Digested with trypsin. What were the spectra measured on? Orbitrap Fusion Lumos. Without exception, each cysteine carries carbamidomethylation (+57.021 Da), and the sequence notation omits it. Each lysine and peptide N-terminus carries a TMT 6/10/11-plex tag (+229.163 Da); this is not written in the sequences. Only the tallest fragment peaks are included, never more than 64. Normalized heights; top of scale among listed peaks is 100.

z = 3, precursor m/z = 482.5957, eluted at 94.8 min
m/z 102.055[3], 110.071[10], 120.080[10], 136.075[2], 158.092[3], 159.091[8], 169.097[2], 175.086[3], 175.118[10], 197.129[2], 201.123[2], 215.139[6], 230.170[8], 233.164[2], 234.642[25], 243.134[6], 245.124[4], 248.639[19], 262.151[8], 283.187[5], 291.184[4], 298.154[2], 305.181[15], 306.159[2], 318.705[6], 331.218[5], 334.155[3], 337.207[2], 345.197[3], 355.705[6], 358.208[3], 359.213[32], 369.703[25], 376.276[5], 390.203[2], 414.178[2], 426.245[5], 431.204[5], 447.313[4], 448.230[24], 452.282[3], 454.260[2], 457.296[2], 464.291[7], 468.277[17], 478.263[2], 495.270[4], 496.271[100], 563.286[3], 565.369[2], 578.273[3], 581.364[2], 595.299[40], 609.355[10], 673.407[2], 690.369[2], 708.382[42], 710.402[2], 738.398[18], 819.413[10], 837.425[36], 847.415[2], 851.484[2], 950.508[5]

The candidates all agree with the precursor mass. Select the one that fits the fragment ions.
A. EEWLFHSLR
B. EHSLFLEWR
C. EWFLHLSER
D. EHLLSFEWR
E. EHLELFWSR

Option E. How many b and y ions does each candidate match? 2 for A, 5 for B, 2 for C, 8 for D and 17 for E.

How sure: secure, 99%
Assignments: 102.06 -> imm. E, 110.07 -> imm. H, 120.08 -> imm. F, 158.09 -> y1-NH3, 159.09 -> imm. W, 175.12 -> y1, 215.14 -> int LE-CO, 230.17 -> intact tag, 243.13 -> int LE, 245.12 -> y2-NH3, 248.64 -> b2(2+), 262.15 -> y2, 298.15 -> y4(2+), 305.18 -> b3(2+), 306.16 -> int FW-CO, 331.22 -> a1, 334.16 -> int FW, 359.21 -> b1, 369.70 -> b4(2+), 390.20 -> int ELF, 426.25 -> b5(2+), 431.20 -> y3-NH3, 448.23 -> y3, 468.28 -> a2, 478.26 -> b2-H2O, 496.27 -> b2, 578.27 -> y4-NH3, 581.36 -> a3, 595.30 -> y4, 609.36 -> b3, 690.37 -> y5-H2O, 708.38 -> y5, 710.40 -> a4, 738.40 -> b4, 819.41 -> y6-H2O, 837.43 -> y6, 851.48 -> b5, 950.51 -> y7